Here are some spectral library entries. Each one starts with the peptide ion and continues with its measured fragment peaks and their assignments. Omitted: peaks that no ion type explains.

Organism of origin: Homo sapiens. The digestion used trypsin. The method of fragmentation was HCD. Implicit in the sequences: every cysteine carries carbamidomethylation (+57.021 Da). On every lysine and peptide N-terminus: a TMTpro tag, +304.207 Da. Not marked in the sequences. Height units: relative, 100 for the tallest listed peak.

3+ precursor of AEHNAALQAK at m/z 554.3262
<pre>
(110.072,27) [immonium H]
(305.214,7) [tag ion]
(321.681,40) [b3(2+)]
(369.697,7) [b4-18(2+)]
(376.253,8) [b1]
(378.703,100) [b4(2+)]
(414.221,65) [b5(2+)]
(441.229,7) [b6-17(2+)]
(449.740,26) [b6(2+)]
(451.323,31) [y1]
(505.295,41) [b2]
(522.360,33) [y2]
(633.389,12) [y3-17]
(642.354,16) [b3]
(650.414,17) [y3]
(763.497,8) [y4]
</pre>
Probability correct: 99%

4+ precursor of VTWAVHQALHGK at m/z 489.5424
<pre>
(110.071,100) [immonium H]
(159.091,39) [immonium W]
(200.103,2) [int. QA]
(237.134,5) [int. VH]
(260.139,2) [int. TW-28]
(266.124,11) [int. HQ]
(288.133,2) [int. TW]
(305.215,13) [tag ion]
(308.172,4) [int. AVH]
(313.186,2) [int. QAL]
(323.205,13) [y3(2+)]
(337.162,7) [int. HQA]
(365.192,2) [int. VHQ]
(365.552,8) [y7(3+)]
(376.289,11) [a1]
(398.573,2) [y8(3+)]
(404.284,33) [b1]
(415.264,2) [y5(2+)]
(436.229,5) [int. AVHQ]
(450.244,6) [int. HQAL]
(451.321,23) [y1]
(470.781,7) [y6-17(2+)]
(477.337,2) [a2]
(479.293,3) [y6(2+)]
(487.322,5) [b2-18]
(499.792,6) [b6(2+)]
(505.332,24) [b2]
(508.343,38) [y2]
(547.823,13) [y7(2+)]
(563.821,11) [b7(2+)]
(597.354,4) [y8(2+)]
(599.339,11) [b8(2+)]
(632.878,4) [y9(2+)]
(645.402,19) [y3]
(655.880,2) [b9(2+)]
(663.415,4) [a3]
(673.401,3) [b3-18]
(691.410,13) [b3]
(734.452,2) [a4]
(758.482,6) [y4]
(762.448,19) [b4]
(829.522,6) [y5]
(861.516,15) [b5]
</pre>
Probability correct: 99%

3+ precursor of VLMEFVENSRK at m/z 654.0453
<pre>
(120.081,100) [immonium F]
(305.215,40) [tag ion]
(376.289,14) [a1]
(404.285,24) [b1]
(451.321,78) [y1]
(517.367,14) [b2]
(592.339,5) [y7(2+)]
(648.409,9) [b3]
(677.428,5) [y3-17]
(722.389,5) [y9(2+)]
(777.452,24) [b4]
(778.927,7) [y10(2+)]
(779.423,8) [y10(2+) iso1]
(791.470,6) [y4-17]
(924.521,13) [b5]
(937.537,6) [y5]
(1036.606,6) [y6]
(1183.673,9) [y7]
(1312.716,10) [y8]
(1443.765,11) [y9]
(1556.851,11) [y10]
</pre>
Probability correct: 99%

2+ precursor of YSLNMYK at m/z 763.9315
<pre>
(305.216,38) [tag ion]
(440.284,43) [a1]
(451.320,88) [y1]
(468.280,44) [b1]
(555.310,44) [b2]
(614.383,50) [y2]
(782.436,100) [b4]
(859.470,35) [y4]
(913.480,43) [b5]
(1059.578,22) [y6]
</pre>
Probability correct: 99%